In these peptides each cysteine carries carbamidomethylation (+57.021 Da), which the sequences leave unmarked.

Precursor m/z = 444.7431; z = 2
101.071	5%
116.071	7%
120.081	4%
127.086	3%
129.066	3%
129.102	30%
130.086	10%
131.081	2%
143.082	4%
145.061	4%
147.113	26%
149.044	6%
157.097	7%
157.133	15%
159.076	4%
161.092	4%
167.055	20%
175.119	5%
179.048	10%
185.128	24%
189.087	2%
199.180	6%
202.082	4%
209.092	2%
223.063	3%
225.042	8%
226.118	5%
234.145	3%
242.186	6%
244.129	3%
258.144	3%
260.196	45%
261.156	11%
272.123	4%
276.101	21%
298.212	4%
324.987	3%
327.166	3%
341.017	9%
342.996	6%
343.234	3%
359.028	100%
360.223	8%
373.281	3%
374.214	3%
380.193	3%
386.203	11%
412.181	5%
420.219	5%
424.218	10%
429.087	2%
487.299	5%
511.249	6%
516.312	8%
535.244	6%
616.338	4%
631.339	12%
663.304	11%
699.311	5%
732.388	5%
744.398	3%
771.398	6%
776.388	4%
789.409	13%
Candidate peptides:
#1 VGTDGVVNK, 99%
Monoisotopic mass: 887.4712 Da; Error: +0.5 ppm; Matched intensity: 29%; Bond coverage: 7 of 8; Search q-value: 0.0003; Precursor neutral mass: 887.472 Da; Order not shown by the fragments: G5-V6
Ions assigned: 129.102 is a2 | 130.086 is y1-NH3 | 147.113 is y1 | 157.097 is b2 | 244.129 is y2-NH3 | 258.144 is b3 | 261.156 is y2 | 272.123 is internal DGV | 360.223 is y3 | 386.203 is y8-H2O 2+ | 412.181 is b5-H2O | 511.249 is b6-H2O | 516.312 is y5 | 631.339 is y6 | 732.388 is y7 | 771.398 is y8-H2O | 789.409 is y8
Probably mixed in: SGGAELAQR (2+), giving 145.061 is b2 | 175.119 is y1 | 202.082 is b3 | 374.214 is y3 | 487.299 is y4 | 616.338 is y5 | 744.398 is y7

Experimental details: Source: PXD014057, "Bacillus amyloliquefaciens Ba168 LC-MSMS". Sample organism: Bacillus amyloliquefaciens. The sample: strain: Ba168 (CGMCC 6462); material: culture supernatant proteins; medium: inorganic nitrogen medium (glucose, ammonium sulfate); time: 72 h; extract: ammonium sulfate precipitate, tryptic digest. Protein cleavage by trypsin. Mass spectrometer: Q Exactive.